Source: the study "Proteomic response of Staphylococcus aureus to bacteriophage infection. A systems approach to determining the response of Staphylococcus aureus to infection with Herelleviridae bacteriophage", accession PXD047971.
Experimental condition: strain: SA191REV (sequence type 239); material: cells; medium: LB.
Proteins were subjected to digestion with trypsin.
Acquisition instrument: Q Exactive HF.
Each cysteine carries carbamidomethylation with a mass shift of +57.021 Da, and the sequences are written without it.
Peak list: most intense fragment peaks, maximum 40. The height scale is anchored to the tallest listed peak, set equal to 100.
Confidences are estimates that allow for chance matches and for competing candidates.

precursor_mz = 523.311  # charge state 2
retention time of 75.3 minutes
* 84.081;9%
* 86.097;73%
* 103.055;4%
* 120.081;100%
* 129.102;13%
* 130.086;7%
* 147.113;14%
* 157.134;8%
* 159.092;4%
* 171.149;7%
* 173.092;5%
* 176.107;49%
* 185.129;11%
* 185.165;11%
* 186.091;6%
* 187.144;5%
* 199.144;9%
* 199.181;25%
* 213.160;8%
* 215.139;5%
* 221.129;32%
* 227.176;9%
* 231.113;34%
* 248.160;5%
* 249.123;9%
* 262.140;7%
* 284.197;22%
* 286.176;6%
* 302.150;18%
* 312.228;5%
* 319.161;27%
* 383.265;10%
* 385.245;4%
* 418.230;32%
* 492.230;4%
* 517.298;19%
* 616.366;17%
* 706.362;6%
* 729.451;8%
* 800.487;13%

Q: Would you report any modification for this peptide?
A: No modifications to list.

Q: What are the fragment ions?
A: 84.081 (K-NH3 immonium), 86.097 (L/I immonium), 129.102 (y1-H2O), 130.086 (y1-NH3), 147.113 (y1), 199.181 (a2), 227.176 (b2), 248.160 (y2), 492.230 (y4), 706.362 (y6)

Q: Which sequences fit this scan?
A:
  LLITLDETK [99%]

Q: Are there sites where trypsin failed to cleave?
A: None were missed.

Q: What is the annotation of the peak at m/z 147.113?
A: The peak at m/z 147.113 is y1: the last residue (K), charge 1+.